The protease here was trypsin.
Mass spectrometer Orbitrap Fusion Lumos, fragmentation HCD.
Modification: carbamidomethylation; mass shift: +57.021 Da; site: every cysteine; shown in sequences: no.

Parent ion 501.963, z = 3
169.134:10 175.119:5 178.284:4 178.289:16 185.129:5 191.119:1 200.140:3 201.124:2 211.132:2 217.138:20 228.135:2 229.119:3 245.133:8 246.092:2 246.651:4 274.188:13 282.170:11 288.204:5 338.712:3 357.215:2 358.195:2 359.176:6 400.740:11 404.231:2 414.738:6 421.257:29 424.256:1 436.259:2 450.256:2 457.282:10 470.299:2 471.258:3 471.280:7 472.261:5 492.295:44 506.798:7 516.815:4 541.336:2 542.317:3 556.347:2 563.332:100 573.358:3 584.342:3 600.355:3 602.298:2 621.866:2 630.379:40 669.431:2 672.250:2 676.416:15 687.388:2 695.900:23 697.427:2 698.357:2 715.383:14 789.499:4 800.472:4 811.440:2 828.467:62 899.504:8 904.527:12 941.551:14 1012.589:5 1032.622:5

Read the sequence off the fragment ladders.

The precursor, m/z 501.963 with charge state 3+, has neutral mass 1502.867 Da.

From the C-terminus, the y series, with water plus one proton (19.018) as its origin:
y1 175.119: +156.101 = R
y2 274.188: +99.069 = V
y3 421.257: +147.069 = F
y4 492.295: +71.038 = A
y5 563.332: +71.037 = A
y6 676.416: +113.084 = L/I
y7 789.499: +113.083 = L/I
y8 904.527: +115.028 = D
y9 1032.622: +128.095 = K
Difference between MH+ and the last y ion: 471.25 = an unassigned stretch

The b series is read from the N-terminus and starts from a proton (1.007):
b2 245.133: +244.126 = a gap, perhaps F + P, or L/I + M
b3 359.176: +114.043 = N
b4 472.261: +113.085 = L/I
b5 600.355: +128.094 = K
b6 715.383: +115.028 = D
b7 828.467: +113.084 = L/I
b8 941.551: +113.084 = L/I
b9 1012.589: +71.038 = A

That gives [244.126 Da]NLKDLLAAFVR; these steps do not settle the rest. I and L are not distinguished.

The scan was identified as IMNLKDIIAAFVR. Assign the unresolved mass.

244.126: IM, 244.125 by calculation
Calculated mass 1502.864 Da; observed 1502.867 Da.

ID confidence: 99%
Explained peaks:
y1 175.119
IA internal 185.129
NL-CO internal 200.140
DI-CO internal 201.124
y3 2+ 211.132
a2 217.138
NL internal 228.135
DI internal 229.119
b2 245.133
MN internal 246.092
y4 2+ 246.651
y2 274.188
y5 2+ 282.170
y6 2+ 338.712
LKD internal 357.215
b6 2+ 358.195
b3 359.176
y3-NH3 404.231
b7 2+ 414.738
y3 421.257
LKDI internal 470.299
NLKD internal 471.258
b8 2+ 471.280
b4 472.261
y4 492.295
b9 2+ 506.798
y9 2+ 516.815
b10 2+ 542.317
y5 563.332
y10 2+ 573.358
b5 600.355
y11-NH3 2+ 621.866
y11 2+ 630.379
y6 676.416
y12-NH3 2+ 687.388
y12 2+ 695.900
b6-NH3 698.357
b6 715.383
y7 789.499
a7 800.472
b7-NH3 811.440
b7 828.467
y8 904.527
b8 941.551
b9 1012.589
y9 1032.622